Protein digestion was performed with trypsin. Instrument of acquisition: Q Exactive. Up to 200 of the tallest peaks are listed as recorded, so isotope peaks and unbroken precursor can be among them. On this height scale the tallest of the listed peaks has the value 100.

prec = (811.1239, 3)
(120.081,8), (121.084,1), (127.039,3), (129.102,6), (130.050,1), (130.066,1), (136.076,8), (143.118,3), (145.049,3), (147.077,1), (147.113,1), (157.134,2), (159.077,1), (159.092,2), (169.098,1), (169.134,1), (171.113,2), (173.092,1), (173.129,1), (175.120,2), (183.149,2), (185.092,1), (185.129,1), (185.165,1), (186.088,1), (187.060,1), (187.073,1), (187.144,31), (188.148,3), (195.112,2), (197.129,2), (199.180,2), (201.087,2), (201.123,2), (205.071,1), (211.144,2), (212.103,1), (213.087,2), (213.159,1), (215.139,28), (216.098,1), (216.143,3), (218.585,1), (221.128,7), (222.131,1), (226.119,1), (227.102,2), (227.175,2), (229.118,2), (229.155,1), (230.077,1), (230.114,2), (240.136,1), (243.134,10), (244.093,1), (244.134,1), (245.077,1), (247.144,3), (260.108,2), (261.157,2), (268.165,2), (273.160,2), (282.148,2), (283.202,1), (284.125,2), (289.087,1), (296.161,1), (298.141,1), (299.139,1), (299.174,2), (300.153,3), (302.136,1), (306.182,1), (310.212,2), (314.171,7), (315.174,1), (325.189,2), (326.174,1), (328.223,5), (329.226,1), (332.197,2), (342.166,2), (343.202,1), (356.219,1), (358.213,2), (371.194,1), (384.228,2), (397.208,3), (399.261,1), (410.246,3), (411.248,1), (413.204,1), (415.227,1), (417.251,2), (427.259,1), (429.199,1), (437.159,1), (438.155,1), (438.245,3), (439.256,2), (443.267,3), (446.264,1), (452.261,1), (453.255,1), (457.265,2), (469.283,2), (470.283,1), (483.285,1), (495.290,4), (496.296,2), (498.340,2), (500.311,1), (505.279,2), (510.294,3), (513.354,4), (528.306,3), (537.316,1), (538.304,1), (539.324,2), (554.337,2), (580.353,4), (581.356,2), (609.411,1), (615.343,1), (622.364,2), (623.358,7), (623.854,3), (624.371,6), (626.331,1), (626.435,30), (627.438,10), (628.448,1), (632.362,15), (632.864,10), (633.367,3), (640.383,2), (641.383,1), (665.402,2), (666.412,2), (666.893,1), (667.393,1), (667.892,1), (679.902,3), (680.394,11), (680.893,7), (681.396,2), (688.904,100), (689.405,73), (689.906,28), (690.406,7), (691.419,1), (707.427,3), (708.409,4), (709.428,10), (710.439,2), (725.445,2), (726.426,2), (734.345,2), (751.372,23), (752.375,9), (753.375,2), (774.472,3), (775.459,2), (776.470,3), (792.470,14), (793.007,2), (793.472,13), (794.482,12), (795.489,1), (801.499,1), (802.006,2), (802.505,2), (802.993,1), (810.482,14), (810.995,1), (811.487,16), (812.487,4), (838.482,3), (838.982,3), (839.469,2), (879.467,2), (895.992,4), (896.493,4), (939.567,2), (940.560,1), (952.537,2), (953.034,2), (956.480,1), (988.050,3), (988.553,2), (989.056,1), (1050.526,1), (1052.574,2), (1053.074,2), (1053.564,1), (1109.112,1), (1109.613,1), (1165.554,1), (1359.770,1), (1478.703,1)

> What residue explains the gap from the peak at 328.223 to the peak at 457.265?
The residue matching the gap of 129.042 is glutamate (E), residue mass 129.043.

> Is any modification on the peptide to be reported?
No, none to report.

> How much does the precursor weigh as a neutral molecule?
Applying (m/z − 1.00728) × 3 yields 2430.350 Da.

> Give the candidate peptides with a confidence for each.
TLLEAIDAIDPPSRPTDKPLRL
Confidence: 99%

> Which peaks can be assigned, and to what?
498.34 y4, 626.44 y5, 939.57 y8, 640.38 y11++, 688.90 y12++, 838.48 y15++, 895.99 y16++, 952.54 y17++, 988.05 y18++, 1052.57 y19++, 1109.11 y20++, 215.14 b2, 328.22 b3, 457.27 b4, 528.31 b5, 609.41 y5-NH3, 539.32 y9-H2O++, 1359.77 y12-NH3, 679.90 y12-H2O++, 680.39 y12-NH3++, 197.13 b2-H2O, 310.21 b3-H2O, 439.26 b4-H2O, 510.29 b5-H2O, 187.14 a2, 500.31 a5, 157.13 internal-AI-CO, 159.08 internal-DA-CO, 173.09 internal-EA-CO, 183.15 internal-PL-CO, 185.09 internal-PS, 185.13 internal-AI, 187.07 internal-DA, 195.11 internal-PP, 199.18 internal-LL-CO, 201.09 internal-EA, 201.12 internal-ID-CO, 211.14 internal-PL, 213.09 internal-DP, 227.18 internal-LL, 229.12 internal-ID, 243.13 internal-LE, 296.16 internal-LEA-H2O, 300.15 internal-AID, 314.17 internal-LEA, 326.17 internal-IDP, 356.22 internal-LLE, 371.19 internal-AIDA, 397.21 internal-AIDP, 429.20 internal-EAID, 438.25 internal-PPSR, 188.15 a2 M+1, 216.14 b2 M+1, 315.17 internal-LEA M+1, 329.23 b3 M+1, 627.44 y5 M+1, 680.89 y12-NH3++ M+1, 681.40 y12-NH3++ M+2, 689.41 y12++ M+1, 689.91 y12++ M+2, 690.41 y12++ M+3, 838.98 y15++ M+1, 896.49 y16++ M+1, 953.03 y17++ M+1, 988.55 y18++ M+1, 989.06 y18++ M+2, 1053.07 y19++ M+1, 1109.61 y20++ M+1